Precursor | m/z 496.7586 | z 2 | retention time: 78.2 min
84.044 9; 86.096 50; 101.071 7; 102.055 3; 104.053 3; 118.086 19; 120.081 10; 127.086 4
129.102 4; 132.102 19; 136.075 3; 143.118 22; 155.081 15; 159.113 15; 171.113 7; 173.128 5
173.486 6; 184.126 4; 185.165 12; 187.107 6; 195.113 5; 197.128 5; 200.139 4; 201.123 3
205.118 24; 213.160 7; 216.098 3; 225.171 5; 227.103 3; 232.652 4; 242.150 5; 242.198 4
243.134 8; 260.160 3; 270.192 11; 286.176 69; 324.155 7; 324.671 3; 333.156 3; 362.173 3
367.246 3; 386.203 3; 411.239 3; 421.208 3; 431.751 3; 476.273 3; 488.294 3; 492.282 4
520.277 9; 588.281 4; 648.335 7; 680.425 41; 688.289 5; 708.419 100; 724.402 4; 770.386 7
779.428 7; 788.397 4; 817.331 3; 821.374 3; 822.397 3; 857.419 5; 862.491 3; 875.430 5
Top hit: GLSGAMASISV
Confidence: secure, 99%
Mods: none; Calculated monoisotopic mass: 991.5008 Da; Precursor error: +1.8 ppm; Protein: HUWE1-associated protein modifying stress responses 1 (HAPSTR1, Q14CZ0); Species: Homo sapiens; Residues whose order the peaks leave open: G1-L2, S3-A5, S8-I9
Ion assignments: immonium L/I at 86.096, immonium M at 104.053, y1 at 118.086, a2 at 143.118, b2 at 171.113, y2-18 at 187.107, y2 at 205.118, int. SGA at 216.098, b5 at 386.203, y5 at 476.273, b7 at 588.281, b9-18 at 770.386, b9 at 788.397, y9 at 822.397, b10-18 at 857.419, b10 at 875.430
Probable second peptide in the scan: RLPPPFPGL, 2+, precursor 497.30. Ions: y1 at 132.102, b2 at 270.192, y3 at 286.176, b3 at 367.246, b6 at 708.419, y7 at 724.402, b8 at 862.491

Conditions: The sample was taken from Homo sapiens. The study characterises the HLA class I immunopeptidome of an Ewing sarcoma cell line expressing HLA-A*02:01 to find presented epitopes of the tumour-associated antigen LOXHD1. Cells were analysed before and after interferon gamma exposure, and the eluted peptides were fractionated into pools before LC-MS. Sample details: run type: fraction series; strain: SK-N-MC expressing HLA-A*02:01; material: cells; health: Ewing sarcoma; treatment: interferon gamma; dose: 100 IU/mL; time: 24 h; extract: HLA class I peptides (bb7.2 immunoprecipitation); fraction: 2. The peptides were not produced by a protease digestion step. MS2 spectra: HCD, acquired on Orbitrap Fusion.